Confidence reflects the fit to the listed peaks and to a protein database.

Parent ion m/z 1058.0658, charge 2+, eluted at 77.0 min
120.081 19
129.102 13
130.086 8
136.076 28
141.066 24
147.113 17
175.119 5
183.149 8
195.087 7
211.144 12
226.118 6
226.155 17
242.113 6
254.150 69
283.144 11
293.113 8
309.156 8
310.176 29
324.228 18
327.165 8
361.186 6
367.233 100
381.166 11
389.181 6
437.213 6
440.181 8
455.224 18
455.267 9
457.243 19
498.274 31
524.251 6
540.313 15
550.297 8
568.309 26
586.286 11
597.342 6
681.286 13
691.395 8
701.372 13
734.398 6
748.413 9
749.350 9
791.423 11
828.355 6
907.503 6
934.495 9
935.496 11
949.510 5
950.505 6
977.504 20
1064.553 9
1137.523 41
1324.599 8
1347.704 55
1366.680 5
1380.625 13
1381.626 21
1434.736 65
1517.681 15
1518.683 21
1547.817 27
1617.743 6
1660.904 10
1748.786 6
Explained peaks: F immonium (120.081) | Y immonium (136.076) | y1 (175.119) | b3 (226.118) | b4-H2O (309.156) | b4 (327.165) | b5-H2O (437.213) | b5 (455.224) | a6 (540.313) | b6-H2O (550.297) | b6 (568.309) | y7 (701.372) | b10-H2O (934.495) | b10-H2O+i (935.496) | y10 (1064.553) | y13 (1347.704) | y14 (1434.736) | y15 (1547.817) | y16 (1660.904)
Possible sequences:
#1 PAGTQLISPSVSYLPFGAGPR (99%)
Precursor mass error: +0.5 ppm | Intensity explained: 33% | Bond coverage: 9 of 20 | Protein: Steroid 17-alpha-hydroxylase/17,20 lyase (CYP17A1, P05093) | Position in protein: 420-440 | Protein's organism: Homo sapiens | Residues the ladder does not order: P1-G3, P9-V11, S12-L14, P15-P20

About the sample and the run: Sample from Homo sapiens. Recorded for this sample: clinical group: histologically normal; time: fetal; material: testis; extract: basic reversed-phase peptide fractionation; method: basic reversed-phase fractionation, LTQ Orbitrap Elite; fraction: 03. The spectra were recorded with HCD fragmentation.